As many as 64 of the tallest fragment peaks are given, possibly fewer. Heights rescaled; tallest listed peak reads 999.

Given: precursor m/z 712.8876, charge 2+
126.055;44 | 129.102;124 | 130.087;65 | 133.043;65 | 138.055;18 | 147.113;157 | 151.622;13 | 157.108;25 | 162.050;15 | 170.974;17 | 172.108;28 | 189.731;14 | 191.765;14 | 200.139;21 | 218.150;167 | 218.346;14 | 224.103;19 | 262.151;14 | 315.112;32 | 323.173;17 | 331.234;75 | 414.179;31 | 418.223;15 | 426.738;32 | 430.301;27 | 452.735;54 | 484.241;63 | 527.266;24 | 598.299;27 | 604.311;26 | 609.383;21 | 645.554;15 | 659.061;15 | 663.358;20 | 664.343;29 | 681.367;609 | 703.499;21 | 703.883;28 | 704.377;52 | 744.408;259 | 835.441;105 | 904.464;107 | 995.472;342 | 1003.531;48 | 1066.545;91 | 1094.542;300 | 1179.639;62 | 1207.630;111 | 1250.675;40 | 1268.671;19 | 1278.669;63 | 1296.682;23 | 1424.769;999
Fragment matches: 147.113 is y1; 218.150 is y2; 331.234 is y3; 430.301 is y4; 744.408 is y7; 1268.671 is y13; 681.367 is b7; 835.441 is b9; 418.223 is b9 2+; 995.472 is b10; 1094.542 is b11; 1207.630 is b12; 604.311 is b12 2+; 1278.669 is b13; 129.102 is y1-H2O; 130.087 is y1-NH3; 200.139 is y2-H2O; 663.358 is b7-H2O; 664.343 is b7-NH3; 1066.545 is a11; 1250.675 is a13; 703.883 is prec-H2O 2+; 704.377 is prec-NH3 2+; 1424.769 is prec; 315.112 is internal-PGC(+57.02); 414.179 is internal-PGC(+57.02)V; 527.266 is internal-PGC(+57.02)VL; 598.299 is internal-PGC(+57.02)VLA; 133.043 is immonium C(cam)
Ranked matches: {"RPGAALDPGC(+57.02)VLAK": "confident"}
PTMs: carbamidomethylation on C10
Theoretical neutral mass: 1423.7606 Da
Precursor mass error: +0.1 ppm
Explained intensity: 85%
Backbone bonds with an ion: 7 of 13
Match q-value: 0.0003
Protein: Acetyl-CoA carboxylase 1 (ACACA, Q13085)
Location: 804-817
Protein's organism: Homo sapiens
Order taken from the database: P2-D7, P8-G9

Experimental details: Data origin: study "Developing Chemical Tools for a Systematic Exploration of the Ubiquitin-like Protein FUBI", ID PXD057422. The sample analysed here came from Homo sapiens. Experimental condition: strain: HEK293T; material: cell lysate pulldown; extract: neutravidin affinity pulldown. Digest: trypsin. Note that the instrument was Orbitrap Exploris 480. The software merged each recognised isotope cluster into one peak at charge 1.